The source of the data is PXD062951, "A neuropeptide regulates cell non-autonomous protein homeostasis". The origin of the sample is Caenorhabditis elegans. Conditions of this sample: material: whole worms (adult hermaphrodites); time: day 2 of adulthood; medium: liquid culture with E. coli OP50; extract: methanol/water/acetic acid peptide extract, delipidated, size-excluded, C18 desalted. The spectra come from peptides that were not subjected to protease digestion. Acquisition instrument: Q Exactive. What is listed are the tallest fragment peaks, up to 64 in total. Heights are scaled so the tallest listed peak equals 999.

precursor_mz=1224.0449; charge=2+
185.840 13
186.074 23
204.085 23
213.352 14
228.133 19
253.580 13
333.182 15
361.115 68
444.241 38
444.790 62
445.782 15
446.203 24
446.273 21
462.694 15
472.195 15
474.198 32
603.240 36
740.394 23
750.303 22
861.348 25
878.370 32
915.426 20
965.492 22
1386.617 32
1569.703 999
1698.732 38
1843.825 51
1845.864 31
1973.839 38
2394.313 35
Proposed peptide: MDNLEFQPSGENTEDFFLRSA
Reliability: 90%
Calculated monoisotopic mass: 2446.0747 Da | Precursor error: +0.2 ppm | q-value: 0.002 | Protein match: Neuropeptide-Like Protein (nlp-81, G4SP46) | Location: 39-59 | Species: Caenorhabditis elegans | Neutral mass: 2446.075 Da | Order not shown by the fragments: M1-N3, P8-D15, R19-A21
Peak identities: 228.133 = internal-NL | 333.182 = y_3 | 361.115 = b_3 | 446.203 = a_4 | 446.273 = y_4 | 474.198 = b_4 | 603.240 = b_5 | 740.394 = y_6 | 750.303 = b_6 | 861.348 = b_7-NH3 | 878.370 = b_7 | 1569.703 = y_14 | 1973.839 = y_17